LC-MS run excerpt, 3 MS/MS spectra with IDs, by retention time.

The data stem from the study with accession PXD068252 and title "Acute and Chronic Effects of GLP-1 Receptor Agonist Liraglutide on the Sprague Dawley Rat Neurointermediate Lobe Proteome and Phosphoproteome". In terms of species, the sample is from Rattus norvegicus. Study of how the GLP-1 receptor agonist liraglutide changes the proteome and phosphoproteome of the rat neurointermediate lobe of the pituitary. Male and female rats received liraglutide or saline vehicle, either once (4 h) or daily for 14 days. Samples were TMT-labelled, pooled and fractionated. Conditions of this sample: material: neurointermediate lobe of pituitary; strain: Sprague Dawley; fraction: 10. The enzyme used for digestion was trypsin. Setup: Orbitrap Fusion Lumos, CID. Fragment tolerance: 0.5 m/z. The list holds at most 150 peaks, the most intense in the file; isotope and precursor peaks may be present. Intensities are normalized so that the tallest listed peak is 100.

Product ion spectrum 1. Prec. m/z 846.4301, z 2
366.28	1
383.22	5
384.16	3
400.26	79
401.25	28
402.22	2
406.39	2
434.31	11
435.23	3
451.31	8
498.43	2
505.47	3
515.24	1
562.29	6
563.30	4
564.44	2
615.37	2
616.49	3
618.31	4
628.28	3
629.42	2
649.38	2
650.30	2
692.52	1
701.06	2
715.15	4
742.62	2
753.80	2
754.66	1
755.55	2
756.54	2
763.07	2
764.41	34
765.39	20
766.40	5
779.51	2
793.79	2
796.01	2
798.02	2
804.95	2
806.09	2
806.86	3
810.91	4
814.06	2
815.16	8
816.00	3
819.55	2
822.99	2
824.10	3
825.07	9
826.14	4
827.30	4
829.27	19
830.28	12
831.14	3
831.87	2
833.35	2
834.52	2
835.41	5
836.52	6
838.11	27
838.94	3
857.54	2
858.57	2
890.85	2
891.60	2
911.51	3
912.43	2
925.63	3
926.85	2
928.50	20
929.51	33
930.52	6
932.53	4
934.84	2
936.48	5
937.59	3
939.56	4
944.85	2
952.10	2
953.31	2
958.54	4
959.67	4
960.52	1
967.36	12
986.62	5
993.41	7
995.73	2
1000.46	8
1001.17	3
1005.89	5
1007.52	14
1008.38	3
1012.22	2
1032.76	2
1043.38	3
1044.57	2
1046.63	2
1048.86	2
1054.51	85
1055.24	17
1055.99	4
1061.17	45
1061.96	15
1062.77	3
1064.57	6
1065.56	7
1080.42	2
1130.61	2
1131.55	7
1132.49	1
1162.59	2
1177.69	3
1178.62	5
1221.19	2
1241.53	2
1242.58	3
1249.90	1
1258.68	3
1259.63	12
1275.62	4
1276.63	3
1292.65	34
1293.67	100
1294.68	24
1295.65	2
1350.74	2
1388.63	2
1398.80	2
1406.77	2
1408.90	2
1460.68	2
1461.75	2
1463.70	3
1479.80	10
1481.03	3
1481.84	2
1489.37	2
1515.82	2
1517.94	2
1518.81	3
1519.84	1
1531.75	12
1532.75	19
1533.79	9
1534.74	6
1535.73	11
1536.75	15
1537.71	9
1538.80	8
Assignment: [+304.2071]-EQSN[+0.9840]ATQLDGPAR
Conf.: 0.98
Modified residues: a TMTpro tag on the N-terminus and deamidation on N4 | Chemical formula: C63[13C]7H115N19[15N]2O27 | Precursor neutral mass: 1690.846 Da | Residues the ladder does not order: G10-R13
Assigned peaks: 383.22 [y4-NH3]; 400.26 [y4]; 401.25 [y4 13C]; 434.31 [b1]; 435.23 [b1 13C]; 562.29 [b2]; 628.28 [y6]; 649.38 [b3]; 764.41 [b4]; 765.39 [b4 13C]; 835.41 [b5]; 911.51 [y9-NH3]; 928.50 [y9]; 936.48 [b6]; 937.59 [b6 13C]; 1064.57 [b7]; 1130.61 [y11]; 1177.69 [b8]; 1258.68 [y12]; 1275.62 [b9-NH3]; 1276.63 [b9-NH3 13C]; 1292.65 [b9]

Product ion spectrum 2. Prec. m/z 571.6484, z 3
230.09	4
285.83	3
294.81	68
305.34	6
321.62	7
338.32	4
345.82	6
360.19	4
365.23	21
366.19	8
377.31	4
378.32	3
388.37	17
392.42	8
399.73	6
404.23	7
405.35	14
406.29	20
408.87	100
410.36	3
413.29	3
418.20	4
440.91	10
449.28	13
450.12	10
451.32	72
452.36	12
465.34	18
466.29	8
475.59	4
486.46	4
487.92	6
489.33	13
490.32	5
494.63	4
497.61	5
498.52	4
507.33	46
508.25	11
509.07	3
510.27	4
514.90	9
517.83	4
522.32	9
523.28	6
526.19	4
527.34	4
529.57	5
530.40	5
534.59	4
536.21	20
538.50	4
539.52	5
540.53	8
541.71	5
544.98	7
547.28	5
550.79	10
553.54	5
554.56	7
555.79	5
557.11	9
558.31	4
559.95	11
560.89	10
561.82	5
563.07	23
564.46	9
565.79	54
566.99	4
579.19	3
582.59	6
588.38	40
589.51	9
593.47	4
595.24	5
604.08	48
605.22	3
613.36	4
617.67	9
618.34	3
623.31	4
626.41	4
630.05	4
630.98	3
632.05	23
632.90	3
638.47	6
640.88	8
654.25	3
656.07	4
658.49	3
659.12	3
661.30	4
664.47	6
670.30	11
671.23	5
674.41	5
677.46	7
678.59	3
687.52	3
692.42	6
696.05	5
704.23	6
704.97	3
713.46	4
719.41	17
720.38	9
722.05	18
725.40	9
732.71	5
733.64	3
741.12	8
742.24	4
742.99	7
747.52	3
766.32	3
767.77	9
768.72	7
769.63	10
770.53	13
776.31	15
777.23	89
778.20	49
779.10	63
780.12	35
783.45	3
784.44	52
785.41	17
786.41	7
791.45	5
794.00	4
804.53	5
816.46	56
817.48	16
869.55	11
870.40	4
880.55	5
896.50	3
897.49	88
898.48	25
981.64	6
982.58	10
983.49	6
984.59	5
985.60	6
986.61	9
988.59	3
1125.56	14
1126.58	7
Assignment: [+304.2071]-SN[+0.9840]YNLPMHK[+304.2071]
Conf.: 0.98
Modified residues: a TMTpro tag on the N-terminus, deamidation on N2 and a TMTpro tag on K9 | Chemical formula: C64[13C]14H123N15[15N]4O21S | Precursor neutral mass: 1711.923 Da | Residues the ladder does not order: S1-N2
Assigned peaks: 294.81 [y2²⁺]; 408.87 [y4²⁺]; 449.28 [b5²⁺]; 451.32 [y1]; 452.36 [y1 13C]; 465.34 [y5²⁺]; 507.33 [b2]; 508.25 [b2 13C]; 522.32 [y6²⁺]; 565.79 [p-H2O³⁺]; 588.38 [y2]; 589.51 [y2 13C]; 604.08 [y7²⁺]; 632.05 [b8²⁺]; 670.30 [b3]; 671.23 [b3 13C]; 719.41 [y3]; 720.38 [y3 13C]; 784.44 [b4]; 785.41 [b4 13C]; 816.46 [y4]; 817.48 [y4 13C]; 897.49 [b5]; 898.48 [b5 13C]; 1125.56 [b7]; 1126.58 [b7 13C]

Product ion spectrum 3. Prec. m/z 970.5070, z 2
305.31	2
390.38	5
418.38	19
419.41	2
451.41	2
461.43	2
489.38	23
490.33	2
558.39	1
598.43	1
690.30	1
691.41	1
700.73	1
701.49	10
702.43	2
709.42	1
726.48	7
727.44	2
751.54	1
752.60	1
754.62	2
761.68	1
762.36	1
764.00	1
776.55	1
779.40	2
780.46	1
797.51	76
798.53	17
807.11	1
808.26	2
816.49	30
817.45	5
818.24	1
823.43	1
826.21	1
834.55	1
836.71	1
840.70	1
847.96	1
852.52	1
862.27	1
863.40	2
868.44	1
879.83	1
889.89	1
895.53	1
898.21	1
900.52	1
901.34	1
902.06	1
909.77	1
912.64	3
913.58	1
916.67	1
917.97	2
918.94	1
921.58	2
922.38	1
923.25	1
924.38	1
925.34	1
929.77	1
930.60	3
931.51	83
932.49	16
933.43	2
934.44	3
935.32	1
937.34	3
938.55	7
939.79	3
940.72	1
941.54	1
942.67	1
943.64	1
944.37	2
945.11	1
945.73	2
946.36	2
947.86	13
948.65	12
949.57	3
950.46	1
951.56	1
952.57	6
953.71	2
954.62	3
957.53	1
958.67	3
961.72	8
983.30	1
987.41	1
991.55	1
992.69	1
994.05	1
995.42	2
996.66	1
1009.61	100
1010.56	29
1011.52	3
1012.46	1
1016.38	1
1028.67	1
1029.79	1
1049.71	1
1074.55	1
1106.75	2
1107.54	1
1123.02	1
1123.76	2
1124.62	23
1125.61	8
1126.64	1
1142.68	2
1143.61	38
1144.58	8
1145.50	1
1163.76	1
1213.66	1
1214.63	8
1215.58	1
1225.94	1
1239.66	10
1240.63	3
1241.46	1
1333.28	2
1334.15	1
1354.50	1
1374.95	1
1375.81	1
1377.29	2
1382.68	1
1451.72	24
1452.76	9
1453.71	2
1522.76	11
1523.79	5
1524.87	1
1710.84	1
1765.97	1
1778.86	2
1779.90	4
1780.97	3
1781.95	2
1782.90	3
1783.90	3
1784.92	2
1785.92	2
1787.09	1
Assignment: [+304.2071]-LAPDDDPDAPAAQLAR
Conf.: 0.99
Modified residues: a TMTpro tag on the N-terminus | Chemical formula: C77[13C]7H135N21[15N]2O29 | Precursor neutral mass: 1938.999 Da | Residues the ladder does not order: P3-D4, P10-R16
Assigned peaks: 390.38 [a1]; 418.38 [b1]; 419.41 [b1 13C]; 489.38 [b2]; 490.33 [b2 13C]; 701.49 [b4]; 702.43 [b4 13C]; 726.48 [y7]; 727.44 [y7 13C]; 797.51 [y8]; 816.49 [b5]; 817.45 [b5 13C]; 912.64 [y9]; 931.51 [b6]; 932.49 [b6 13C]; 961.72 [p-H2O²⁺]; 1009.61 [y10]; 1106.75 [y11-H2O]; 1124.62 [y11]; 1143.61 [b8]; 1144.58 [b8 13C]; 1214.63 [b9]; 1215.58 [b9 13C]; 1239.66 [y12]; 1240.63 [y12 13C]; 1451.72 [y14]; 1452.76 [y14 13C]; 1522.76 [y15]; 1523.79 [y15 13C]